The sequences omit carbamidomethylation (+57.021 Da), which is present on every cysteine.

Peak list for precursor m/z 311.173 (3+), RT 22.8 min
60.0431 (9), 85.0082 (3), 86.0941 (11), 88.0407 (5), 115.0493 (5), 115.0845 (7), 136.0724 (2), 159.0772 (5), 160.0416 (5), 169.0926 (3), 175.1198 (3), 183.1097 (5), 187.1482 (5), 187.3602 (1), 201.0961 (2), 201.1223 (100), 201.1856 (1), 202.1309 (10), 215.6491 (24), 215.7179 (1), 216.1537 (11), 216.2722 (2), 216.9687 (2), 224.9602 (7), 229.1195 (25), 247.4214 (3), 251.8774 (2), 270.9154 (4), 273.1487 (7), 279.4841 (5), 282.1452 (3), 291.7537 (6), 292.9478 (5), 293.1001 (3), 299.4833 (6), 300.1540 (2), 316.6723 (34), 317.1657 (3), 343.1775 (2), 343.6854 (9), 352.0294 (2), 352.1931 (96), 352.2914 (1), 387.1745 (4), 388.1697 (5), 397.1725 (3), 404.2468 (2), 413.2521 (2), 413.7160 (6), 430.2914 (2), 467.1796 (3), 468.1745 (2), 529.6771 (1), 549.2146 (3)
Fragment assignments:
88.0407  a1
159.0772  AS internal
175.1198  y1
201.1223  a2
215.6491  y3++
229.1195  b2
282.1452  b3-H2O
300.1540  b3
343.6854  y6-NH3++
352.1931  y6++
430.2914  y3
Likeliest peptide: DLASDVRR
Match confidence: 35%
Could also be: something else (prob. 65%)
Observed mass: 930.497 Da

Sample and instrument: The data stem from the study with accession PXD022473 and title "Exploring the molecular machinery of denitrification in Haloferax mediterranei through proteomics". Taxonomy: Haloferax mediterranei ATCC 33500. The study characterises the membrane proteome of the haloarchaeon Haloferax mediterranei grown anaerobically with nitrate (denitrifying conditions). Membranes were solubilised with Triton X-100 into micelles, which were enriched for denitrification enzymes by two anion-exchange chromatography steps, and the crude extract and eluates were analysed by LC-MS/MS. The sample: strain: R-4 (ATCC 33500); material: membrane fraction (detergent micelles); genotype: wild type; treatment: anaerobic with 50 mM nitrate (denitrifying); time: 6 days anaerobic incubation; medium: 20% salt water with 0.5% yeast extract; extract: Triton X-100 solubilised membrane proteins; method: reversed-phase peptide LC, positive ESI QTOF, Auto MS/MS. Peptides were produced with trypsin as the protease. Fragmentation | CID.